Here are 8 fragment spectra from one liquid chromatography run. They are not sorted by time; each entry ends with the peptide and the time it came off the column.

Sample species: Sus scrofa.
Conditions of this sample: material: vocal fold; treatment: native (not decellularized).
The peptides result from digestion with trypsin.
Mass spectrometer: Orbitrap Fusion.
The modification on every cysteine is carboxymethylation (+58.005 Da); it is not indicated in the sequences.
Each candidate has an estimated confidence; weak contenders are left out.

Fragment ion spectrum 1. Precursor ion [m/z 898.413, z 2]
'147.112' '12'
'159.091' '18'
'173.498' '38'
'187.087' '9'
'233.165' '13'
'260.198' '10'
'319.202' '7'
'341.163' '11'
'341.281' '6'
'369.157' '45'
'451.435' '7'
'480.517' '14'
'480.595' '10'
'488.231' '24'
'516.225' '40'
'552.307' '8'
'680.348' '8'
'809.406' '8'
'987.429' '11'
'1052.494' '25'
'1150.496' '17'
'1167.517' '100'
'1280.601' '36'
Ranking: {"(pyro)-QAWFIDNEEQEYIK": 0.99}
Annotated peaks: 147.112 y1 | 260.198 y2 | 552.307 y4 | 809.406 y6 | 1052.494 y8 | 1167.517 y9 | 1280.601 y10 | 369.157 b3 | 516.225 b4 | 987.429 b8 | 1150.496 y9-NH3 | 341.163 a3 | 488.231 a4 | 159.091 immonium W
RT: 119.8 min

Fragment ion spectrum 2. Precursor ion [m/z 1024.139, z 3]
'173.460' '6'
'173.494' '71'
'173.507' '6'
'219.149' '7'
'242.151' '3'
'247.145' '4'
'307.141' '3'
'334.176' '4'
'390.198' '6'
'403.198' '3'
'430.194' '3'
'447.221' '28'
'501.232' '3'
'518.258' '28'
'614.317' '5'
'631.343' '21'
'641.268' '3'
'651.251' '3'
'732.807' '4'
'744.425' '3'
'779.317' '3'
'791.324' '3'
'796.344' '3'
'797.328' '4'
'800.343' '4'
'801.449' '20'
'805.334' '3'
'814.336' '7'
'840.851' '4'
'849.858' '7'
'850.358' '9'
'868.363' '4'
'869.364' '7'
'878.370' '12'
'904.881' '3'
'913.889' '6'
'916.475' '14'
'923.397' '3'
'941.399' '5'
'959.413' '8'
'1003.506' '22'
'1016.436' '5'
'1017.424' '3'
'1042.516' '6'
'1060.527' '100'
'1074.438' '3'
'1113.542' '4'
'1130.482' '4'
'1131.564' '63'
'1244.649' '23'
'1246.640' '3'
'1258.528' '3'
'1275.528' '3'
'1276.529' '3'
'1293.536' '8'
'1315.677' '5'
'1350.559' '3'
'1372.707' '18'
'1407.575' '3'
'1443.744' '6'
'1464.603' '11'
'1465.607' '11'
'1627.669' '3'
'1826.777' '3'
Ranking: {"FVSSSSSGGYGGGYGGGYAGALAGSDGLLAGNEK": 0.99}
Annotated peaks: 390.198 y3 | 447.221 y4 | 518.258 y5 | 631.343 y6 | 744.425 y7 | 801.449 y8 | 916.475 y9 | 1003.506 y10 | 1060.527 y11 | 1131.564 y12 | 1244.649 y13 | 1315.677 y14 | 1372.707 y15 | 1443.744 y16 | 247.145 b2 | 334.176 b3 | 796.344 b9 | 959.413 b10 | 1016.436 b11 | 1130.482 b13 | 1293.536 b14 | 1350.559 b15 | 1407.575 b16 | 1464.603 b17 | 1627.669 b18 | 1826.777 b21 | 430.194 y4-NH3 | 501.232 y5-NH3 | 614.317 y6-NH3 | 1042.516 y11-H2O | 403.198 b4-H2O | 941.399 b10-H2O | 1275.528 b14-H2O | 219.149 a2 | 242.151 internal GAL | 1276.529 b14-H2O isotope | 1465.607 b17 isotope
RT: 89.0 min

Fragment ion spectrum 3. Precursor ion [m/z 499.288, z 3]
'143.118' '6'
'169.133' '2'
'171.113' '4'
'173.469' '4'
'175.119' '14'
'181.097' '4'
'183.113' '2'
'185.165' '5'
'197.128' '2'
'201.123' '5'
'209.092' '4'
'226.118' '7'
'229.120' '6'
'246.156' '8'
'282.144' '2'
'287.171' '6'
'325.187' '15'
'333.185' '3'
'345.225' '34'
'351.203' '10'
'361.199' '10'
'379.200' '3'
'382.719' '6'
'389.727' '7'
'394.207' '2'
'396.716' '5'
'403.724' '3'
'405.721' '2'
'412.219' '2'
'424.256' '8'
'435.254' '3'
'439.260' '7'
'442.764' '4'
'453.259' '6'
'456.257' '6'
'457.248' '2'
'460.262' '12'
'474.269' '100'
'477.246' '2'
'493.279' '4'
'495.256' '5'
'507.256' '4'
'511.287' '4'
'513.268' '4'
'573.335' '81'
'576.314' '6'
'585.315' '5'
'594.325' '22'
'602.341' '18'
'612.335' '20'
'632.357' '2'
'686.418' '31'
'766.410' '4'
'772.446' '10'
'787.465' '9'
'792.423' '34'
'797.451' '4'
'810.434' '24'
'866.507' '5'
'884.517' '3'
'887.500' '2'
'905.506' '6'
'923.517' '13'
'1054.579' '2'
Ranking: {"VPQVSTPTLVEVAR": 0.95}
Annotated peaks: 175.119 y1 | 246.156 y2 | 345.225 y3 | 474.269 y4 | 573.335 y5 | 287.171 y5++ | 686.418 y6 | 787.465 y7 | 884.517 y8 | 442.764 y8++ | 197.128 b2 | 325.187 b3 | 424.256 b4 | 511.287 b5 | 612.335 b6 | 810.434 b8 | 923.517 b9 | 456.257 y4-H2O | 866.507 y8-H2O | 1054.579 y10-H2O | 594.325 b6-H2O | 792.423 b8-H2O | 905.506 b9-H2O | 169.133 a2 | 143.118 internal VA-CO | 171.113 internal VA | 201.123 internal VE-CO | 226.118 internal PQ | 229.120 internal VE | 412.219 internal PQVS | 513.268 internal PQVST
RT: 67.8 min

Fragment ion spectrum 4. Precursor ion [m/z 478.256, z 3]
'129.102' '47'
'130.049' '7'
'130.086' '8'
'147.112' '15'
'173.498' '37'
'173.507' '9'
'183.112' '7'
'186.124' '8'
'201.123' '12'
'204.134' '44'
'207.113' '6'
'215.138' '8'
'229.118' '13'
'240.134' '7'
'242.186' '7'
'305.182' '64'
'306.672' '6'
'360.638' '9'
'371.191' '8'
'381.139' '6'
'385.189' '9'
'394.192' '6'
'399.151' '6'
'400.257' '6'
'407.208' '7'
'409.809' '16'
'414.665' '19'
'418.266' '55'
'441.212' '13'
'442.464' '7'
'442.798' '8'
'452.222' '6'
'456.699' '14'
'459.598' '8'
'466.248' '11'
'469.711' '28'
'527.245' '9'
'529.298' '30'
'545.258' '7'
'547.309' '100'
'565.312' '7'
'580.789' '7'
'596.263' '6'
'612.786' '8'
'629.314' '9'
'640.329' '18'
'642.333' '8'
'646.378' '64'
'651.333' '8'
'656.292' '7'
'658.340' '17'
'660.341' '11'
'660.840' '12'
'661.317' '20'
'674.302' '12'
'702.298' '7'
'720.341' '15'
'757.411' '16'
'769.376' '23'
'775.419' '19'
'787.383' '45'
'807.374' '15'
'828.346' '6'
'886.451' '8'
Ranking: {"IKEEGTEVELTGK": 0.99}
Annotated peaks: 147.112 y1 | 204.134 y2 | 305.182 y3 | 418.266 y4 | 547.309 y5 | 646.378 y6 | 775.419 y7 | 660.341 y12++ | 242.186 b2 | 658.340 b6 | 787.383 b7 | 394.192 b7++ | 886.451 b8 | 129.102 y1-H2O | 130.086 y1-NH3 | 186.124 y2-H2O | 400.257 y4-H2O | 201.123 y4-NH3++ | 529.298 y5-H2O | 757.411 y7-H2O | 651.333 y12-H2O++ | 640.329 b6-H2O | 769.376 b7-H2O | 385.189 b7-H2O++ | 215.138 internal LT | 229.118 internal EV | 660.840 y12++ isotope
RT: 24.9 min

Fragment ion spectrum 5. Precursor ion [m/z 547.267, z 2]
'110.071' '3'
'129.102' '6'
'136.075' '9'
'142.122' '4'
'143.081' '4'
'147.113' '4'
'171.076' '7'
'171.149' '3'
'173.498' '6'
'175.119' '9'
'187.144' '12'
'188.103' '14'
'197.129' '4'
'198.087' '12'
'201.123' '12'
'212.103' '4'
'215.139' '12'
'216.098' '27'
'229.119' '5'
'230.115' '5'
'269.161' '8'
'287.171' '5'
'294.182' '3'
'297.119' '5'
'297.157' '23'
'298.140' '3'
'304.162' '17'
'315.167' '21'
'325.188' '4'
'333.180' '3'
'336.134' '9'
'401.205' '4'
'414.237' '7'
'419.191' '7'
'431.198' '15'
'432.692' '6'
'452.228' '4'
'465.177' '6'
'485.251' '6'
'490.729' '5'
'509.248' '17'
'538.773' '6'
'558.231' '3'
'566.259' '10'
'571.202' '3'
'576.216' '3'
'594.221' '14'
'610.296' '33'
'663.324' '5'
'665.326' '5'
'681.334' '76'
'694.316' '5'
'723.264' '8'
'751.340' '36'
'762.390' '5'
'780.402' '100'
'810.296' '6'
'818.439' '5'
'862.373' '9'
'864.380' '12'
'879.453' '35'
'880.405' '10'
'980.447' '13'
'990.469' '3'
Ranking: {"ITQGQFDER": 0.99}
Annotated peaks: 175.119 y1 | 304.162 y2 | 419.191 y3 | 566.259 y4 | 694.316 y5 | 751.340 y6 | 980.447 y8 | 490.729 y8++ | 215.139 b2 | 862.373 y7-NH3 | 431.198 y7-H2O++ | 197.129 b2-H2O | 325.188 b3-H2O | 187.144 a2
Further peaks fit a co-eluting peptide: NTVVATGGYGR [z=2] - 216.098 b2 | 315.167 b3 | 414.237 b4 | 452.228 y4 | 509.248 y5 | 610.296 y6 | 681.334 y7 | 780.402 y8
RT: 22.3 min

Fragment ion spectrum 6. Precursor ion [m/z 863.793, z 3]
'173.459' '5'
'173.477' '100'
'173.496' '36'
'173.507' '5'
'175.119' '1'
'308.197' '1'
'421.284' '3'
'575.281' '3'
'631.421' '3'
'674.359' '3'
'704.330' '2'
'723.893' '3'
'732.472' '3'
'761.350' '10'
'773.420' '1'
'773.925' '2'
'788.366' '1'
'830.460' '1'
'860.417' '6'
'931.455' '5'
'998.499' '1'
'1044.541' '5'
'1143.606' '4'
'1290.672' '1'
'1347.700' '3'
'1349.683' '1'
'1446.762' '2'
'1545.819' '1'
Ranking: {"LPPLPITPGM(ox)EGAGVVIAVGEGVEDR": 0.98}
Annotated peaks: 175.119 y1 | 575.281 y5 | 704.330 y6 | 761.350 y7 | 860.417 y8 | 931.455 y9 | 1044.541 y10 | 1143.606 y11 | 308.197 b3 | 421.284 b4 | 631.421 b6 | 732.472 b7 | 1290.672 b13 | 1347.700 b14 | 1446.762 b15 | 1545.819 b16
RT: 116.0 min

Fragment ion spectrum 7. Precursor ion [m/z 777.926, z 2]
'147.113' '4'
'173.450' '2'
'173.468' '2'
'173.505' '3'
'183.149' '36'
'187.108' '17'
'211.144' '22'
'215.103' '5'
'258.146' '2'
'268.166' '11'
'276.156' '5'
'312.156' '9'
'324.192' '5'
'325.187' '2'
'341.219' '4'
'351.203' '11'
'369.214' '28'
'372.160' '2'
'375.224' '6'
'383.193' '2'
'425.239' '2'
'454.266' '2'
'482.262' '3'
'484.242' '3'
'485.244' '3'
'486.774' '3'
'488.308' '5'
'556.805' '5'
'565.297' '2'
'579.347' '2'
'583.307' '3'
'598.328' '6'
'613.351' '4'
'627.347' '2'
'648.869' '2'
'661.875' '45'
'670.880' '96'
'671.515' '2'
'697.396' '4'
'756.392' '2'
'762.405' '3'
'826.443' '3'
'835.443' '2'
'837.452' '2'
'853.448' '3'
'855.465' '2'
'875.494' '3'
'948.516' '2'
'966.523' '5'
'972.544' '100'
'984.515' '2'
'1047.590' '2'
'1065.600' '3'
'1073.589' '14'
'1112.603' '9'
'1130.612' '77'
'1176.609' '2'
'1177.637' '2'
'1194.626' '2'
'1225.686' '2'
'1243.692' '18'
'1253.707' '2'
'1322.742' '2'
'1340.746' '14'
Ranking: {"DVPLGTPLCIIVEK": 0.99}
Annotated peaks: 147.113 y1 | 276.156 y2 | 375.224 y3 | 488.308 y4 | 762.405 y6 | 875.494 y7 | 972.544 y8 | 486.774 y8++ | 1073.589 y9 | 1130.612 y10 | 1243.692 y11 | 1340.746 y12 | 670.880 y12++ | 215.103 b2 | 312.156 b3 | 425.239 b4 | 482.262 b5 | 583.307 b6 | 258.146 y2-H2O | 1112.603 y10-H2O | 556.805 y10-H2O++ | 1225.686 y11-H2O | 613.351 y11-H2O++ | 1322.742 y12-H2O | 661.875 y12-H2O++ | 565.297 b6-H2O | 187.108 a2 | 454.266 a5 | 183.149 internal PL-CO | 211.144 internal PL | 268.166 internal PLG | 369.214 internal PLGT | 372.160 internal PLC | 485.244 internal PLCI | 579.347 internal PLGTPL | 598.328 internal PLCII | 697.396 internal PLCIIV
RT: 114.3 min

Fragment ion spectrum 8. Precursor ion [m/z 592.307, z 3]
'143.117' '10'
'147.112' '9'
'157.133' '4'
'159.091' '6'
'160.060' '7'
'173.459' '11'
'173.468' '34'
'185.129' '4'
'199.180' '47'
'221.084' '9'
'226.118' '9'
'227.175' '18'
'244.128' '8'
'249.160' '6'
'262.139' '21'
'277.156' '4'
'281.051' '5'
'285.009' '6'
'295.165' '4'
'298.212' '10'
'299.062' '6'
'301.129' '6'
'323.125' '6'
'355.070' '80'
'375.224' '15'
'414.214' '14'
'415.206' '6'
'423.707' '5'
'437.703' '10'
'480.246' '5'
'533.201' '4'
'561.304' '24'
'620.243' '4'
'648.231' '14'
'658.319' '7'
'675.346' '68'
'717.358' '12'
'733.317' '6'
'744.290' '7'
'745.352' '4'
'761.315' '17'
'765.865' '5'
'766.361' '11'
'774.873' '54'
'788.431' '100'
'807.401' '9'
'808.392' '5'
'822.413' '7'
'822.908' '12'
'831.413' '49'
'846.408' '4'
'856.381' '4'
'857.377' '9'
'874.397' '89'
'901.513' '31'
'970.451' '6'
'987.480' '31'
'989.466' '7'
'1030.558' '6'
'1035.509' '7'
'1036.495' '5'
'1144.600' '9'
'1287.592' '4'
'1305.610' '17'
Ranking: {"ILDKCNEIINWLDK": 0.99}
Annotated peaks: 147.112 y1 | 262.139 y2 | 375.224 y3 | 561.304 y4 | 675.346 y5 | 788.431 y6 | 901.513 y7 | 1030.558 y8 | 1144.600 y9 | 1305.610 y10 | 717.358 y11++ | 774.873 y12++ | 831.413 y13++ | 227.175 b2 | 745.352 b6 | 874.397 b7 | 437.703 b7++ | 987.480 b8 | 244.128 y2-H2O | 658.319 y5-NH3 | 1287.592 y10-H2O | 765.865 y12-H2O++ | 766.361 y12-NH3++ | 822.413 y13-H2O++ | 822.908 y13-NH3++ | 856.381 b7-H2O | 857.377 b7-NH3 | 970.451 b8-NH3 | 199.180 a2 | 301.129 internal NW | 414.214 internal INW | 533.201 internal KCNE | 159.091 immonium W
RT: 99.1 min